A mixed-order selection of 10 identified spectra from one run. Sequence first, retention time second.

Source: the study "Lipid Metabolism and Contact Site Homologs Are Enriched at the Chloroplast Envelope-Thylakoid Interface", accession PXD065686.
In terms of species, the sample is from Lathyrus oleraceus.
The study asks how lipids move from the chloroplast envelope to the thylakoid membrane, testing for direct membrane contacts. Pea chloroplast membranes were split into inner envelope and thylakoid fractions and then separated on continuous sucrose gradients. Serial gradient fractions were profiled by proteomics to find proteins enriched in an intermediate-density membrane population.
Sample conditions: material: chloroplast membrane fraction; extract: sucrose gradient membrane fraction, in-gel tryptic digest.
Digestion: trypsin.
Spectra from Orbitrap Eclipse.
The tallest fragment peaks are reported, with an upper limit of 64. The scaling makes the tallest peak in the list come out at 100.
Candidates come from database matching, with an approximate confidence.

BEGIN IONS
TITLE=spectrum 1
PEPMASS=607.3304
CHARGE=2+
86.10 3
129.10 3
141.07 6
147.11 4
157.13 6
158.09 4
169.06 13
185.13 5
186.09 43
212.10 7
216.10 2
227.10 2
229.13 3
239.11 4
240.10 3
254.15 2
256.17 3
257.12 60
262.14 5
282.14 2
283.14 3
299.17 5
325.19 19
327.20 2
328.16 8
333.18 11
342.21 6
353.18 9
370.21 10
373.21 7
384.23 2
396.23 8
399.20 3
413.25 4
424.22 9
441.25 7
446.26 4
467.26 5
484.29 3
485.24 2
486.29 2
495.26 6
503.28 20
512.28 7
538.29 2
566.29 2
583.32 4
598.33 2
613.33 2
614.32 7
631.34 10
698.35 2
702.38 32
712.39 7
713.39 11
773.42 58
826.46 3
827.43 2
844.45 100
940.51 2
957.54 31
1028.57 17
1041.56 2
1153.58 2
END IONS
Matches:
1. ANALAAAQGLADK | very high, 98%
Interpreted peaks: imm L/I = 86.10 | y1-H2O = 129.10 | y1 = 147.11 | int. AL-CO = 157.13 | a2 = 158.09 | b2-NH3 = 169.06 | int. AL = 185.13 | b2 = 186.09 | a3 = 229.13 | b3-H2O = 239.11 | b3-NH3 = 240.10 | int. ALA = 256.17 | b3 = 257.12 | y2 = 262.14 | int. NAL = 299.17 | int. ALAA = 327.20 | int. AAQG = 328.16 | y3 = 333.18 | a4 = 342.21 | b4-NH3 = 353.18 | b4 = 370.21 | a5 = 413.25 | b5-NH3 = 424.22 | b5 = 441.25 | y4 = 446.26 | a6 = 484.29 | b6-NH3 = 495.26 | y5 = 503.28 | b6 = 512.28 | b7-NH3 = 566.29 | b7 = 583.32 | p-H2O 2+ = 598.33 | y6-H2O = 613.33 | y6-NH3 = 614.32 | y6 = 631.34 | y7 = 702.38 | y8 = 773.42 | y9-NH3 = 827.43 | y9 = 844.45 | y10-NH3 = 940.51 | y10 = 957.54 | y11 = 1028.57
RT: 48.9 min

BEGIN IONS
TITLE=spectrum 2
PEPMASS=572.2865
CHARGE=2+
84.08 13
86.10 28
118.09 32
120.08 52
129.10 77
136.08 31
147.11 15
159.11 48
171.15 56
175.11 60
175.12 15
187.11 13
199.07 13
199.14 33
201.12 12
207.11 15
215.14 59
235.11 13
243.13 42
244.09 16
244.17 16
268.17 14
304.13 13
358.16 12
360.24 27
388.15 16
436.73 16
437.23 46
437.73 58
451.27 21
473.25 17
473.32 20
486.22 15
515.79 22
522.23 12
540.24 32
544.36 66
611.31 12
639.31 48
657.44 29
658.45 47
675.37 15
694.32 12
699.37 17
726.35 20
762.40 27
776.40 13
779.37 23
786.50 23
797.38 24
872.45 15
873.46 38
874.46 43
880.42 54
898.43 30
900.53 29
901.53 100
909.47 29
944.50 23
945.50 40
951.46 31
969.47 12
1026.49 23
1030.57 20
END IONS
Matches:
1. SVESHVSATAGV | very high, 99%
Interpreted peaks: y1 = 118.09 | a2 = 159.11 | y2 = 175.11 | b2 = 187.11 | b5-H2O = 522.23 | b5 = 540.24 | b6 = 639.31 | b7 = 726.35 | b8-H2O = 779.37 | b8 = 797.38 | b9-H2O = 880.42 | b9 = 898.43 | b10-H2O = 951.46 | b10 = 969.47 | b11 = 1026.49
Likely co-fragmented peptide: LEDQIALGKR/2 at m/z 571.83, with y1 = 175.12 | b2 = 243.13 | b3 = 358.16 | y3 = 360.24 | y4 = 473.32 | b4 = 486.22 | y5 = 544.36 | y6 = 657.44 | y8 = 900.53
RT: 28.2 min

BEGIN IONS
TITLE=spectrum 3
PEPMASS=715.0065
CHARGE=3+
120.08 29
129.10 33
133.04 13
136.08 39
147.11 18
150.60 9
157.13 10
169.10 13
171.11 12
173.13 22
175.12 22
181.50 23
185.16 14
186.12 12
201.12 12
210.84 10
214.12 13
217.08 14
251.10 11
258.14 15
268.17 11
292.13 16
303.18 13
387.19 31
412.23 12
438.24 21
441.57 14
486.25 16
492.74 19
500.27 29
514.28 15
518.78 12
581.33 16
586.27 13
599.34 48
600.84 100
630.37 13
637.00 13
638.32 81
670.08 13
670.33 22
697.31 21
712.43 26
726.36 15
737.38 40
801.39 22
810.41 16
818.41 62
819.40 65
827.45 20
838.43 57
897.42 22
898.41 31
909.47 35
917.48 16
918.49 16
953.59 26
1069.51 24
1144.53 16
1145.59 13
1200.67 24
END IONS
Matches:
1. IGSEIVIDSC(+57.02)C(+57.02)ATVAEYQK | very high, 99%
Interpreted peaks: y1-H2O = 129.10 | imm C(cam) = 133.04 | imm Y = 136.08 | y1 = 147.11 | b2 = 171.11 | b3 = 258.14 | b4 = 387.19 | y3 = 438.24 | b5 = 500.27 | b6-H2O = 581.33 | b6 = 599.34 | y5 = 638.32 | b7 = 712.43 | y6 = 737.38 | b8 = 827.45 | y7 = 838.43 | y8 = 909.47 | y9 = 1069.51
RT: 70.7 min

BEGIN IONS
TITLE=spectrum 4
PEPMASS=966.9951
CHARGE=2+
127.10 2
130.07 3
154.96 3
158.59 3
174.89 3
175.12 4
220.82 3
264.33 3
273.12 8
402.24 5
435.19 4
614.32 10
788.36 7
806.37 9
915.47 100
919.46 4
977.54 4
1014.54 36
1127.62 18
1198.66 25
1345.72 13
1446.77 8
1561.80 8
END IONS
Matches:
1. SGQVDTFAIVPGFPDNIR | very high, 99%
Interpreted peaks: y1 = 175.12 | b3 = 273.12 | y3 = 402.24 | y5 = 614.32 | b8-H2O = 788.36 | b8 = 806.37 | y8 = 915.47 | b9 = 919.46 | y9 = 1014.54 | y10 = 1127.62 | y11 = 1198.66 | y12 = 1345.72 | y13 = 1446.77 | y14 = 1561.80
RT: 95.1 min

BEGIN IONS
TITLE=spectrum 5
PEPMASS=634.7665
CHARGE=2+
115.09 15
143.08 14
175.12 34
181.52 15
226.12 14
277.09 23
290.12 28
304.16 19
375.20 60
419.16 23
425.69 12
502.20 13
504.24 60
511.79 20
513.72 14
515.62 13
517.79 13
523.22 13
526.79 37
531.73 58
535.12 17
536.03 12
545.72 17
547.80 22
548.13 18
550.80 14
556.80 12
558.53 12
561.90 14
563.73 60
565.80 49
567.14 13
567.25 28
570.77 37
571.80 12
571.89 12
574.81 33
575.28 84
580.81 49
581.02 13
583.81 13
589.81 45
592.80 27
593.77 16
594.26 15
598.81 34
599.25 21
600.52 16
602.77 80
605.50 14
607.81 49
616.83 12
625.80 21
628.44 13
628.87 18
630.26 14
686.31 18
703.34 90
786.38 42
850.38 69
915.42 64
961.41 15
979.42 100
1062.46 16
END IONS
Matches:
1. AAM(+15.99)EM(+15.99)QAEAER | very high, 99%
Interpreted peaks: a2 = 115.09 | b2 = 143.08 | y1 = 175.12 | b3-CH4SO = 226.12 | b3 = 290.12 | y2 = 304.16 | y3 = 375.20 | b4 = 419.16 | y7 2+ = 425.69 | b5-CH4SO = 502.20 | y4 = 504.24 | y9-CH4SO 2+ = 531.73 | y9 2+ = 563.73 | y10-CH4SO 2+ = 567.25 | y5 = 575.28 | y10 2+ = 599.25 | p-CH4SO 2+ = 602.77 | b6-CH4SO = 630.26 | y6-NH3 = 686.31 | y6 = 703.34 | y7-CH4SO = 786.38 | y7 = 850.38 | y8-CH4SO = 915.42 | y8-H2O = 961.41 | y8 = 979.42 | y9-CH4SO = 1062.46
RT: 10.6 min

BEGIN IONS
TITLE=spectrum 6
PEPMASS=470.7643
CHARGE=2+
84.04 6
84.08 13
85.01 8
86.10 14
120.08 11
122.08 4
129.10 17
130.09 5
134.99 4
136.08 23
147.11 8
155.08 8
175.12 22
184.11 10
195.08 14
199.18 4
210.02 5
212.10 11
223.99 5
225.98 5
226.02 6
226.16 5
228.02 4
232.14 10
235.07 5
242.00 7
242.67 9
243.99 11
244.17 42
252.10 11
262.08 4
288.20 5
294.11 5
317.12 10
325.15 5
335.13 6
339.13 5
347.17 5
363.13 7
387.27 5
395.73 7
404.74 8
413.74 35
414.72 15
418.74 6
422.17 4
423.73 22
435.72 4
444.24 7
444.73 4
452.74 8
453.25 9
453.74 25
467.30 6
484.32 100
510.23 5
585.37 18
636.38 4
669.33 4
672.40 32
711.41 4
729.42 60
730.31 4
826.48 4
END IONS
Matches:
1. NPGSTPVLR | very high, 99%
Interpreted peaks: imm L/I = 86.10 | int. PG = 155.08 | y1 = 175.12 | a2 = 184.11 | b2-NH3 = 195.08 | b2 = 212.10 | y4 2+ = 242.67 | b3-NH3 = 252.10 | y2 = 288.20 | b4-NH3 = 339.13 | y3 = 387.27 | y8-H2O 2+ = 404.74 | y8 2+ = 413.74 | y4-NH3 = 467.30 | y4 = 484.32 | y5 = 585.37 | y6 = 672.40 | y7-H2O = 711.41 | y7 = 729.42 | y8 = 826.48
RT: 20.3 min

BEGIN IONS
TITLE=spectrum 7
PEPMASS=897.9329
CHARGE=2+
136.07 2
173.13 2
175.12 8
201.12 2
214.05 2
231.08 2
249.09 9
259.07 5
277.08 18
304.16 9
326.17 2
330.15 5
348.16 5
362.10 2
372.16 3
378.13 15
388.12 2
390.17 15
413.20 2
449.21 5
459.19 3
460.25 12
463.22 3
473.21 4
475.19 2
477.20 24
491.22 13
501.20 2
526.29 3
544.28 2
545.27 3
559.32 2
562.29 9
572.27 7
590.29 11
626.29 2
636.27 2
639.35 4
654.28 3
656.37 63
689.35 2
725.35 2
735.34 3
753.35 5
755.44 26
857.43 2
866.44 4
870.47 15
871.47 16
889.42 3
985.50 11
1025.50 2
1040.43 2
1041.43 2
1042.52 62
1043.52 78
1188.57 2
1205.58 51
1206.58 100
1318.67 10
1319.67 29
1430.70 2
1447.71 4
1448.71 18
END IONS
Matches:
1. VTM(+15.99)ELYGDDVPVGVER | very high, 99%
Interpreted peaks: imm Y = 136.07 | a2 = 173.13 | y1 = 175.12 | b2 = 201.12 | int. TM(+15.99)-H2O = 231.08 | int. TM(+15.99) = 249.09 | int. M(+15.99)E-H2O = 259.07 | int. M(+15.99)E = 277.08 | y2 = 304.16 | b3-H2O = 330.15 | b3 = 348.16 | int. M(+15.99)EL-H2O = 372.16 | int. TM(+15.99)E = 378.13 | int. M(+15.99)EL = 390.17 | b4-CH4SO = 413.20 | a4 = 449.21 | b4-H2O = 459.19 | y4 = 460.25 | int. ELYG = 463.22 | b4 = 477.20 | int. TM(+15.99)EL = 491.22 | b5-CH4SO = 526.29 | y5 = 559.32 | a5 = 562.29 | b5-H2O = 572.27 | b5 = 590.29 | y6-NH3 = 639.35 | y6 = 656.37 | b6-CH4SO = 689.35 | a6 = 725.35 | b6-H2O = 735.34 | b6 = 753.35 | y7 = 755.44 | y8 = 870.47 | y8 M+1 = 871.47 | p-NH3 2+ = 889.42 | y9 = 985.50 | y10-NH3 = 1025.50 | b9 = 1040.43 | b9 M+1 = 1041.43 | y10 = 1042.52 | y10 M+1 = 1043.52 | y11 = 1205.58 | y12 = 1318.67 | y13 = 1447.71
RT: 65.0 min

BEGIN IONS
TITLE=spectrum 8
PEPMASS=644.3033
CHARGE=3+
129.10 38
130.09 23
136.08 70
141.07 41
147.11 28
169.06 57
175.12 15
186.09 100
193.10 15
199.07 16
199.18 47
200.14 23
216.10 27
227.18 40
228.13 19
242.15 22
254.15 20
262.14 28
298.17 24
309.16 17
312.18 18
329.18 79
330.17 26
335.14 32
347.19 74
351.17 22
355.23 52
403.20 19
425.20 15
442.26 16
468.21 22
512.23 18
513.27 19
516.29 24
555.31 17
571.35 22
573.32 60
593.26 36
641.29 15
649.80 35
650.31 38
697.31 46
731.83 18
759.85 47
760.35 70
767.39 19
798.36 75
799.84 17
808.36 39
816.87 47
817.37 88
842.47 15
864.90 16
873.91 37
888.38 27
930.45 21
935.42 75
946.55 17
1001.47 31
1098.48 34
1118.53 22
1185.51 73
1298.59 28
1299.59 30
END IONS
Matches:
1. ANLNGYLSYHTGQSYDK | very high, 99%
Interpreted peaks: y1-H2O = 129.10 | y1-NH3 = 130.09 | imm Y = 136.08 | y1 = 147.11 | b2-NH3 = 169.06 | b2 = 186.09 | int. NL-CO = 200.14 | int. QS = 216.10 | int. NL = 228.13 | y2 = 262.14 | int. NGY = 335.14 | y3 = 425.20 | y8 2+ = 468.21 | y4 = 512.23 | y10 2+ = 593.26 | y11-NH3 2+ = 641.29 | y11 2+ = 649.80 | y11 2+ M+1 = 650.31 | y6 = 697.31 | y13 2+ = 759.85 | y13 2+ M+1 = 760.35 | y7 = 798.36 | y14-NH3 2+ = 808.36 | y14 2+ = 816.87 | y14 2+ M+1 = 817.37 | y15-NH3 2+ = 864.90 | y8 = 935.42 | y9 = 1098.48 | y10 = 1185.51 | y11 = 1298.59 | y11 M+1 = 1299.59
RT: 50.8 min

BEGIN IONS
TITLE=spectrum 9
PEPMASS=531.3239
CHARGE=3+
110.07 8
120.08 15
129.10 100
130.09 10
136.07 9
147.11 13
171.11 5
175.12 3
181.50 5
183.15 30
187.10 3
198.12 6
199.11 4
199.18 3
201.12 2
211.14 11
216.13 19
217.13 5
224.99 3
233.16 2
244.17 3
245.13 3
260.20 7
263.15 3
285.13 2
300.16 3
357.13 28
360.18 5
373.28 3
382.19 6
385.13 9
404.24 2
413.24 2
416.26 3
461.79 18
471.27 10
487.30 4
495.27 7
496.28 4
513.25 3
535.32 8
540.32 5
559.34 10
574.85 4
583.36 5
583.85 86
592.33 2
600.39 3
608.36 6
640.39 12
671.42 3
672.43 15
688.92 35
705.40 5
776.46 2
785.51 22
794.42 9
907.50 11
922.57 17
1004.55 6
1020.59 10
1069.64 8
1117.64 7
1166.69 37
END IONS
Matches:
1. SKPLPFHLIGELIK | very high, 99%
Interpreted peaks: imm H = 110.07 | imm F = 120.08 | y1-H2O = 129.10 | y1-NH3 = 130.09 | y1 = 147.11 | int. IG = 171.11 | int. PL-CO = 183.15 | b2-H2O = 198.12 | b2-NH3 = 199.11 | int. PL = 211.14 | b2 = 216.13 | int. PF-CO = 217.13 | int. PF = 245.13 | y2 = 260.20 | int. IGE = 300.16 | y3 = 373.28 | int. PFH = 382.19 | int. LIGE = 413.24 | y8 2+ = 461.79 | int. LPFH = 495.27 | y9 2+ = 535.32 | y5 = 559.34 | y10-H2O 2+ = 574.85 | y10 2+ = 583.85 | int. PFHLI = 608.36 | y11 2+ = 640.39 | y6 = 672.43 | y12 2+ = 688.92 | int. PLPFHL = 705.40 | y7 = 785.51 | y8 = 922.57 | y9 = 1069.64 | y10 = 1166.69
RT: 90.0 min

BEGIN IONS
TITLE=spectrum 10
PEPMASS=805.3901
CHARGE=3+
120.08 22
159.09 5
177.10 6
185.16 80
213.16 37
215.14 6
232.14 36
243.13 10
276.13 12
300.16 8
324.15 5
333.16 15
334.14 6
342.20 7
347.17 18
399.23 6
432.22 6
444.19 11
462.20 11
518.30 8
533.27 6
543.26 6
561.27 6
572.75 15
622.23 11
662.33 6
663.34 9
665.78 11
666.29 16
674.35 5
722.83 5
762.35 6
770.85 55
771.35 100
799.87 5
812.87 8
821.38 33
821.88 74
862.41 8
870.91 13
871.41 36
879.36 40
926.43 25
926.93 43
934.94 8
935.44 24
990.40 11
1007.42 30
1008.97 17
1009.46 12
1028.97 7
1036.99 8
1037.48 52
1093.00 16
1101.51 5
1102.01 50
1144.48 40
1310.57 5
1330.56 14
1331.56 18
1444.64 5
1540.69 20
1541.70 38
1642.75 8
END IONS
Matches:
1. VLEGFQVTPLWHQGSIC(+57.02)DDGR | very high, 99%
Interpreted peaks: imm F = 120.08 | imm W = 159.09 | a2 = 185.16 | b2 = 213.16 | int. LE-CO = 215.14 | y2 = 232.14 | int. LE = 243.13 | int. FQ = 276.13 | int. LEG = 300.16 | int. WH = 324.15 | int. GFQ = 333.16 | b3 = 342.20 | y3 = 347.17 | b4 = 399.23 | int. GFQV = 432.22 | y4-H2O = 444.19 | y4 = 462.20 | y10 2+ = 572.75 | y5 = 622.23 | y11 2+ = 665.78 | y11 2+ M+1 = 666.29 | b6 = 674.35 | y13 2+ = 770.85 | y13 2+ M+1 = 771.35 | y14 2+ = 821.38 | y15 2+ = 870.91 | y8 = 879.36 | y16-NH3 2+ = 926.43 | y16-NH3 2+ M+1 = 926.93 | y16 2+ = 934.94 | y9-NH3 = 990.40 | y9 = 1007.42 | y18 2+ = 1036.99 | y19-NH3 2+ = 1093.00 | y19 2+ = 1101.51 | y10 = 1144.48 | y11 = 1330.56 | y11 M+1 = 1331.56 | y13 = 1540.69
RT: 85.3 min